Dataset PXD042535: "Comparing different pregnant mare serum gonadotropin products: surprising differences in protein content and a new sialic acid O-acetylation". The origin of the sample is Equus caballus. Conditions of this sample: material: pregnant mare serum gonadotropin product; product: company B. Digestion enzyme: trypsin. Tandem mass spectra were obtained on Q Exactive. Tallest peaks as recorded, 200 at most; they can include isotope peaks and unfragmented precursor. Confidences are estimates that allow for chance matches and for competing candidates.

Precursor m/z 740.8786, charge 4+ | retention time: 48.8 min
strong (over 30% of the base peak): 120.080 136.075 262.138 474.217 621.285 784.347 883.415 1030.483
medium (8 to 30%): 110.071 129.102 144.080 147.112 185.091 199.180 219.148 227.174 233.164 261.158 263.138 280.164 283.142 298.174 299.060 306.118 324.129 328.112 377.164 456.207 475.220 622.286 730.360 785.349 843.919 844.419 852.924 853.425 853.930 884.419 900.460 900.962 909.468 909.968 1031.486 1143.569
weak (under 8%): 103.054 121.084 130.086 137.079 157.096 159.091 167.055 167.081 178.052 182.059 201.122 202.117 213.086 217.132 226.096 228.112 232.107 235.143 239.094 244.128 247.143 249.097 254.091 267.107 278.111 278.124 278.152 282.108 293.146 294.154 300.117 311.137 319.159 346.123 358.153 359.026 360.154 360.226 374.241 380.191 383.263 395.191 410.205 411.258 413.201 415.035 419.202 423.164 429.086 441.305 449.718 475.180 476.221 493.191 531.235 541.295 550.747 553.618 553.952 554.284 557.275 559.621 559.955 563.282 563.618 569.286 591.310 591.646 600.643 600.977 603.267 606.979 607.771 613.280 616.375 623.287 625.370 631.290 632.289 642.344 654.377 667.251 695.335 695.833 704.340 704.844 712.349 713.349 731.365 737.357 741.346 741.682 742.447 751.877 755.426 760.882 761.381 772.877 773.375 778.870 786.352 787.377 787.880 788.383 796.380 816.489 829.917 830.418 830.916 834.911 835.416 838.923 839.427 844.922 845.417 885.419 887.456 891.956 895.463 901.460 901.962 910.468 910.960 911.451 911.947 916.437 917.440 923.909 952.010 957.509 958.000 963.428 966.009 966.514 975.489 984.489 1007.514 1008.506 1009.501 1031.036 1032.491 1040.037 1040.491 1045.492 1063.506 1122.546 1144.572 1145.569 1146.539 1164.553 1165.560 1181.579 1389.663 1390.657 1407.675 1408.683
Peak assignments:
y4+: 474.217
F immonium: 120.080
y6+: 784.347
y5+: 621.285
y8+: 1030.483
Y immonium: 136.075
y2+: 262.138
y7+: 883.415
y8+ M+1: 1031.486
y6+ M+1: 785.349
y4+ M+1: 475.220
b15++: 909.468
internal FV-CO: 219.148
b14-H2O++: 843.919
y7+ M+1: 884.419
b15++ M+1: 909.968
b14-H2O++ M+1: 844.419
internal PDD: 328.112
b14++: 852.924
y1-H2O+: 129.102
y9+: 1143.569
b6+: 730.360
b14++ M+1: 853.425
y4-H2O+: 456.207
internal LF: 261.158
y5+ M+1: 622.286
internal PS: 185.091
internal PSI: 298.174
H immonium: 110.071
y1+: 147.112
internal PSI-H2O: 280.164
b22+++: 900.460
internal II-CO: 199.180
internal VY: 263.138
internal LF-CO: 233.164
y3+: 377.164
b2+: 324.129
internal YF-CO: 283.142
internal II: 227.174
b14++ M+2: 853.930
b2-H2O+: 306.118
internal FV: 247.143
W immonium: 159.091
b5-H2O+: 613.280
y4+ M+2: 476.221
y8+ M+2: 1032.491
b16++: 966.009
b6-H2O+: 712.349
b15++ M+2: 910.468
internal FVY: 410.205
b16++ M+1: 966.514
internal PS-H2O: 167.081
y9+ M+1: 1144.572
b14-H2O++ M+2: 844.922
b13-H2O++: 787.377
internal VY-CO: 235.143
b11+: 1407.675
internal PSII: 411.258
y6+ M+2: 786.352
F immonium M+1: 121.084
b8+: 1063.506
b3-H2O+: 419.202
b7+: 916.437
b6+ M+1: 731.365
b5+: 631.290
b11-H2O++: 695.335
y7+ M+2: 885.419
b11++: 704.340
y1-NH3+: 130.086
internal YF: 311.137
b11++ M+1: 704.844
internal DPS-H2O: 282.108
b6+++: 244.128
b13-H2O++ M+1: 787.880
b8-H2O+: 1045.492
internal DP: 213.086
b11-H2O+: 1389.663
b11+ M+1: 1408.683
b13++: 796.380
b7+ M+1: 917.440
b5+ M+1: 632.289
internal PS-CO: 157.096
y9+ M+2: 1145.569
y9-H2O++: 563.282
b9-H2O+: 1146.539
internal FVYF: 557.275
b14-H2O++ M+3: 845.417
internal FPDD: 475.180
internal DPS: 300.117
internal FPD: 360.154
b17-NH3++: 1031.036
internal LFV: 360.226
b9+: 1164.553
b7-H2O++: 449.718
b11-H2O++ M+1: 695.833
b13-H2O++ M+2: 788.383
b6-H2O+ M+1: 713.349
y5+ M+2: 623.287
internal DPSI: 413.201
b11-H2O+ M+1: 1390.657
internal GHV: 294.154
Y immonium M+1: 137.079
internal ILF: 374.241
b9+ M+1: 1165.560
internal SI: 201.122
Sequence: EH[+57.0215]IGHVWFTKDPSIILFVYFPDDK, 55%; else EHIGH[+57.0215]VWFTKDPSIILFVYFPDDK, 10%; else E[+57.0215]HIGHVWFTKDPSIILFVYFPDDK, 5%; else something unlisted, 30%
Too few site-determining ions to place the modification firmly.
Measured neutral mass: 2959.485 Da